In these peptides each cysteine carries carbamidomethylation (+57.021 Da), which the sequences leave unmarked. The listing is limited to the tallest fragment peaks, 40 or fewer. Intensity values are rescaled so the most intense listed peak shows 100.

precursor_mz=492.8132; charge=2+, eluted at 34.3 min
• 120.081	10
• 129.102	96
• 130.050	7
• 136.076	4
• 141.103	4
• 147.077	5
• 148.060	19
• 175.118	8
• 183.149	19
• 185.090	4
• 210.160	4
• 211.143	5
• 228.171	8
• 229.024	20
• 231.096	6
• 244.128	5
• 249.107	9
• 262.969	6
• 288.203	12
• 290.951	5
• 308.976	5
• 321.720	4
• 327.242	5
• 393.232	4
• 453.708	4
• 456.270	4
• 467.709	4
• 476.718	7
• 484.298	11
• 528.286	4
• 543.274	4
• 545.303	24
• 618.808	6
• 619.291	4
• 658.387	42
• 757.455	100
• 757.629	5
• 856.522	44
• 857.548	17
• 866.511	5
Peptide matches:
1. KVVLQELR, 90%
Mods: none
Calculated mass: 983.6128 Da
Precursor error: -0.9 ppm
Matched intensity: 47%
Observed mass: 983.612 Da
Order taken from the database: Q5-E6
Fragment ions:
175.118 → y(1)
210.160 → b(2)-H2O
211.143 → b(2)-NH3
228.171 → b(2)
288.203 → y(2)
327.242 → b(3)
484.298 → prec-NH3 2+
545.303 → y(4)
658.387 → y(5)
757.455 → y(6)
856.522 → y(7)

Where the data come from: Sample: Homo sapiens. Experimental condition: material: frontal cortex; clinical group: Alzheimer's disease. Proteins were cut into peptides with Lys-N. The measurements used Orbitrap Eclipse as the mass spectrometer and HCD for fragmentation.